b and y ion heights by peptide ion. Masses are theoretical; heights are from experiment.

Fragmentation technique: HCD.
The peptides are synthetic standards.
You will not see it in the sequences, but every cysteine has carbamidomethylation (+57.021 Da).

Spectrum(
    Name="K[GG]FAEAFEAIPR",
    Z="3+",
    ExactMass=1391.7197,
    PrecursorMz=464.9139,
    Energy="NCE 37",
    ions=[(175.119, 29, "y1"), (272.172, 66, "y2"), (385.256, 20, "y3"), (390.214, 5, "b2"), (456.293, 100, "y4"), (461.251, 15, "b3"), (585.336, 64, "y5"), (590.293, 12, "b4"), (661.330, 30, "b5"), (732.404, 10, "y6"), (803.441, 2, "y7"), (808.399, 8, "b6")]
)

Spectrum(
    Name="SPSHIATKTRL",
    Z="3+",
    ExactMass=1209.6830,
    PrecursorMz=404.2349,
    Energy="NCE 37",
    ions=[(185.092, 10, "b2"), (288.203, 6, "y2"), (309.700, 5, "y5^2"), (345.219, 5, "y6^2"), (389.251, 33, "y3"), (401.761, 4, "y7^2"), (409.183, 10, "b4"), (470.290, 12, "y8^2"), (513.806, 24, "y9^2"), (517.346, 26, "y4"), (522.267, 4, "b5"), (618.393, 36, "y5"), (689.430, 100, "y6"), (802.515, 59, "y7"), (1026.605, 3, "y9")]
)

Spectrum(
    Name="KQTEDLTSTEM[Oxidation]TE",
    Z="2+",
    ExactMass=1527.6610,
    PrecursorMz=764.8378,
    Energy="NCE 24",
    ions=[(148.060, 17, "y1"), (249.108, 100, "y2"), (257.161, 7, "b2"), (358.208, 10, "b3"), (396.144, 58, "y3"), (487.251, 16, "b4"), (525.186, 14, "y4"), (567.270, 17, "b10^2"), (602.278, 21, "b5"), (640.787, 36, "b11^2"), (691.311, 79, "b12^2"), (713.266, 41, "y6"), (715.362, 62, "b6"), (814.313, 31, "y7"), (816.410, 98, "b7"), (903.442, 40, "b8"), (927.398, 7, "y8"), (1004.490, 37, "b9"), (1042.424, 8, "y9"), (1133.532, 60, "b10"), (1280.568, 48, "b11")]
)

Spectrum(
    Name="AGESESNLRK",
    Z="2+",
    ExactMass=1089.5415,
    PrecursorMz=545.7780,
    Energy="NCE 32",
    ions=[(129.066, 23, "b2"), (147.113, 33, "y1"), (258.108, 19, "b3"), (303.214, 7, "y2"), (417.227, 32, "y7^2"), (481.749, 23, "y8^2"), (510.259, 32, "y9^2"), (530.341, 8, "y4"), (617.373, 65, "y5"), (746.416, 40, "y6"), (833.448, 100, "y7"), (962.490, 18, "y8"), (1019.512, 11, "y9")]
)

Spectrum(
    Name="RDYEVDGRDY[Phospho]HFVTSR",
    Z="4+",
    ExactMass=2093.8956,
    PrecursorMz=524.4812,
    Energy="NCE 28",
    ions=[(175.119, 5, "y1"), (262.151, 4, "y2"), (272.135, 5, "b2"), (305.171, 4, "y5^2"), (363.199, 48, "y3"), (373.701, 4, "y6^2"), (435.199, 4, "b3"), (439.863, 100, "y10^3"), (462.267, 49, "y4"), (495.216, 35, "y7^2"), (496.196, 43, "b11^3"), (511.228, 9, "y12^3"), (545.219, 14, "b12^3"), (553.747, 44, "b9^2"), (554.242, 27, "y13^3"), (564.241, 17, "b4"), (578.242, 2, "b13^3"), (609.336, 37, "y5"), (611.925, 2, "b14^3"), (659.290, 2, "y10^2"), (663.310, 4, "b5"), (675.262, 9, "b10^2"), (716.804, 7, "y11^2"), (743.791, 42, "b11^2"), (778.337, 56, "b6"), (817.325, 6, "b12^2")]
)

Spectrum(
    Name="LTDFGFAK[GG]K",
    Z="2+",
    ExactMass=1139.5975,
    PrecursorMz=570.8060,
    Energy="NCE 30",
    ions=[(147.113, 34, "y1"), (215.139, 35, "b2"), (330.166, 14, "b3"), (389.251, 25, "y2"), (406.227, 6, "y6^2"), (460.288, 21, "y3"), (463.740, 9, "y7^2"), (477.234, 4, "b4"), (514.264, 25, "y8^2"), (607.356, 18, "y4"), (664.378, 95, "y5"), (811.446, 51, "y6"), (926.473, 100, "y7"), (1027.521, 32, "y8")]
)

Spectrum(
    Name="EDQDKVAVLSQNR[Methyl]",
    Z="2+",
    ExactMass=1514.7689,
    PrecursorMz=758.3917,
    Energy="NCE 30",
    ions=[(189.135, 4, "y1"), (245.077, 1, "b2"), (303.178, 1, "y2"), (373.135, 5, "b3"), (431.236, 4, "y3"), (488.162, 7, "b4"), (514.814, 8, "y9^2"), (518.268, 23, "y4"), (572.328, 3, "y10^2"), (616.257, 7, "b5"), (631.352, 38, "y5"), (636.357, 10, "y11^2"), (693.870, 6, "y12^2"), (715.326, 25, "b6"), (730.421, 32, "y6"), (786.363, 9, "b7"), (801.458, 100, "y7"), (885.431, 7, "b8"), (900.526, 56, "y8"), (998.515, 3, "b9"), (1028.621, 10, "y9"), (1143.648, 8, "y10")]
)

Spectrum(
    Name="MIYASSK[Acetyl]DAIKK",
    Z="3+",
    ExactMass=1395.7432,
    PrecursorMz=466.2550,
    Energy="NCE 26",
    ions=[(147.113, 5, "y1"), (245.132, 16, "b2"), (275.208, 6, "y2"), (372.734, 2, "y6^2"), (408.195, 2, "b3"), (416.250, 4, "y7^2"), (459.329, 4, "y4"), (459.766, 26, "y8^2"), (495.285, 26, "y9^2"), (574.356, 6, "y5"), (576.817, 100, "y10^2"), (633.359, 26, "y11^2"), (744.461, 4, "y6"), (831.493, 8, "y7"), (918.525, 29, "y8"), (989.563, 13, "y9"), (1152.626, 2, "y10")]
)

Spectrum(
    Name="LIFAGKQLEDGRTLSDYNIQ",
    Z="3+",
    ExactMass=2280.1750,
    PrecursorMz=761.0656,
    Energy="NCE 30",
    ions=[(147.076, 100, "y1"), (227.175, 32, "b2"), (260.160, 30, "y2"), (374.244, 15, "b3"), (445.281, 6, "b4"), (502.302, 2, "b5"), (758.456, 6, "b7"), (771.936, 2, "b14^2"), (815.452, 2, "b15^2"), (871.540, 3, "b8"), (872.965, 23, "b16^2"), (890.447, 5, "y15^2"), (954.497, 14, "b17^2"), (1000.583, 3, "b9"), (1011.518, 74, "b18^2"), (1028.011, 3, "y18^2"), (1068.060, 9, "b19^2"), (1115.609, 5, "b10"), (1281.607, 1, "y11")]
)